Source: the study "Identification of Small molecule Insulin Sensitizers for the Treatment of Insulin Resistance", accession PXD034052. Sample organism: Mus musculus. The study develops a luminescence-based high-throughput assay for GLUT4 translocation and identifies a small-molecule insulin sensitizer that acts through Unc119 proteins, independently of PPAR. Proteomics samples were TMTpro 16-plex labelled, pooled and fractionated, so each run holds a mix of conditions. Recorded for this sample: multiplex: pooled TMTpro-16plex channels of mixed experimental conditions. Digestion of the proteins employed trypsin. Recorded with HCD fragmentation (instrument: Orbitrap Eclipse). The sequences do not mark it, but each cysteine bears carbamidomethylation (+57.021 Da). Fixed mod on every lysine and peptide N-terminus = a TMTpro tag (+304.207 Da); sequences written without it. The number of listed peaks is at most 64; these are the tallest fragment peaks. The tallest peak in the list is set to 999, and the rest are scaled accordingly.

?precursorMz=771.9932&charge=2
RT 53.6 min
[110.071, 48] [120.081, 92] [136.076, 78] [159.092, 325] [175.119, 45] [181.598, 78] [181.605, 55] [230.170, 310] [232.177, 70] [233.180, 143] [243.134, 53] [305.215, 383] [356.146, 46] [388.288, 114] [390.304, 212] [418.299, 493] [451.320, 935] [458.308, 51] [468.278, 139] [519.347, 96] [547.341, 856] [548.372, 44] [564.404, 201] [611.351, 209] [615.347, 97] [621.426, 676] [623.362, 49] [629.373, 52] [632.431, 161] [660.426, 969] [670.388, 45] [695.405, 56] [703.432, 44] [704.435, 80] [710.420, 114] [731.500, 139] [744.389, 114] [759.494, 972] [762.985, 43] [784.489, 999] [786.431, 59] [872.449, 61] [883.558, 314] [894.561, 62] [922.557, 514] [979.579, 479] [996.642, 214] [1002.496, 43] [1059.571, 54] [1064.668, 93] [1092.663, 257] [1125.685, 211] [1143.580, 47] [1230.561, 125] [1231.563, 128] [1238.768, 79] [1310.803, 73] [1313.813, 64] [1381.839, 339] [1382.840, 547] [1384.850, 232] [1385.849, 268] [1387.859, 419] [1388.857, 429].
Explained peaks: 136.076 = imm. Y | 243.134 = int(EL) | 305.215 = whole tag | 390.304 = a1 | 418.299 = b1 | 451.320 = y1 | 519.347 = a2 | 547.341 = b2 | 564.404 = y2 | 621.426 = y3 | 632.431 = a3 | 660.426 = b3 | 731.500 = a4 | 759.494 = b4 | 762.985 = precursor-H2O++ | 784.489 = y4 | 883.558 = y5 | 894.561 = a5 | 922.557 = b5 | 979.579 = b6 | 996.642 = y6 | 1064.668 = a7 | 1092.663 = b7 | 1125.685 = y7
Proposed peptides:
* LELVYGIK [confident]
Mods: only the fixed ones
Error: +2.6 ppm
Cleavages seen: 7 of 7
Precursor neutral mass: 1541.972 Da
Residues whose order the peaks leave open: none